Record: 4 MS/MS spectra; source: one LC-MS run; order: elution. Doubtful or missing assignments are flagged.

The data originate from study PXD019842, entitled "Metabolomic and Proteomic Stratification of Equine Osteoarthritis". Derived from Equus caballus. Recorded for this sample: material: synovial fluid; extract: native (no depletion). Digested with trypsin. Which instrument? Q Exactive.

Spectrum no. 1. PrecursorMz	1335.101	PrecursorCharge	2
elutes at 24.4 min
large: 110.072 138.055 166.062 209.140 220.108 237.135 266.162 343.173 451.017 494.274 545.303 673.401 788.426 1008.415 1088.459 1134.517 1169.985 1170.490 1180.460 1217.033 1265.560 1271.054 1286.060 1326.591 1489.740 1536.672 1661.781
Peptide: VHKEC(cam)C(cam)H(cam)GDLLEC(cam)ADDRADLAK [40%]
Labelled peaks:
110.072 → immonium H
209.140 → a2
237.135 → b2
266.162 → int. HK
343.173 → int. DRA
494.274 → b4
673.401 → y6
788.426 → y7
1008.415 → b7
1088.459 → y18++
1134.517 → y10
1169.985 → b19++
1170.490 → b19++ 13C
1180.460 → b9
1217.033 → y20++
1326.591 → p-NH3++
1489.740 → y13
1661.781 → y15

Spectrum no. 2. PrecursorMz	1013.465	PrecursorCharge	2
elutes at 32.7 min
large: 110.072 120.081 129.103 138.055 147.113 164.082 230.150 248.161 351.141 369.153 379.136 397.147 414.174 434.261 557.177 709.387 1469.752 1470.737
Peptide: N(deam)GSHC(cam)PDKFC(cam)LFQSVTK [90%]
Chemical formula: C87H132N24O28S2
Matched intensity: 79%
Labelled peaks:
110.072 → immonium H
120.081 → immonium F
129.103 → y1-H2O
147.113 → y1
230.150 → y2-H2O
248.161 → y2
369.153 → a4
379.136 → b4-H2O
397.147 → b4
434.261 → y4
557.177 → b5
709.387 → y6
1469.752 → y12

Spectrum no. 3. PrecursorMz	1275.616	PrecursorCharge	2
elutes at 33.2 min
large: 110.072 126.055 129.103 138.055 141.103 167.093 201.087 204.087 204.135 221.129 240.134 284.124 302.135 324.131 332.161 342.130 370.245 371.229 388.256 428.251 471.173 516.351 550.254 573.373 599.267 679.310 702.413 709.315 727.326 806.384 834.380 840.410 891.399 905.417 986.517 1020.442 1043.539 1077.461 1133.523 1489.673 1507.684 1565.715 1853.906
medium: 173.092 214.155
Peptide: AETFTFHADIC(cam)TLPEDEK(cam)QIK [40%]; AETFTFHADIC(cam)TLPEDE(cam)KQIK [30%]
These differ only in where the modification sits.
Labelled peaks under the best match:
110.072 → immonium H
129.103 → y1-H2O
173.092 → a2
201.087 → b2
284.124 → b3-H2O
302.135 → b3
324.131 → int. HAD
342.130 → int. PED
370.245 → y3-H2O
371.229 → y3-NH3
388.256 → y3
471.173 → int. PEDE
550.254 → b5
573.373 → y4
679.310 → b6-H2O
702.413 → y5
806.384 → a7
834.380 → b7
905.417 → b8
1020.442 → b9
1043.539 → y8
1133.523 → b10
1489.673 → b13-H2O
1507.684 → b13
1853.906 → y15

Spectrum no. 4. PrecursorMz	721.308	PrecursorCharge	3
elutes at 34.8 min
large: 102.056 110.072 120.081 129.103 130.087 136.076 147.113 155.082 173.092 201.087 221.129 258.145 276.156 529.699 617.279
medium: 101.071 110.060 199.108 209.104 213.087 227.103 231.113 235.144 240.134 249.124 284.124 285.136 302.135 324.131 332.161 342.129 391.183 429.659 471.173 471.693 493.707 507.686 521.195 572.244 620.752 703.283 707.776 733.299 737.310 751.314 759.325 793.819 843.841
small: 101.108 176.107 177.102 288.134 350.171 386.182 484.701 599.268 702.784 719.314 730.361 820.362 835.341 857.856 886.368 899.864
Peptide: AETFTFHADIC(cam)TLPEDEK with a calcium ion in place of two protons (+37.947 Da); the site is not settled [90%]
Labelled peaks:
101.108 → immonium K
102.056 → immonium E
110.072 → immonium H
120.081 → immonium F
129.103 → y1-H2O
130.087 → y1-NH3
147.113 → y1
173.092 → a2
199.108 → int. PE-CO
201.087 → b2
209.104 → int. HA
221.129 → int. TF-CO
227.103 → int. PE
231.113 → int. TF-H2O
249.124 → int. TF
258.145 → y2-H2O
276.156 → y2
284.124 → b3-H2O
285.136 → int. FH
302.135 → b3
332.161 → int. TFT-H2O
342.129 → int. PED
350.171 → int. TFT
386.182 → int. TFH
391.183 → y3
471.173 → int. PEDE
529.699 → b9++
599.268 → y5-H2O
617.279 → y5
707.776 → b12-H2O++
730.361 → y6
733.299 → y12++
886.368 → b15++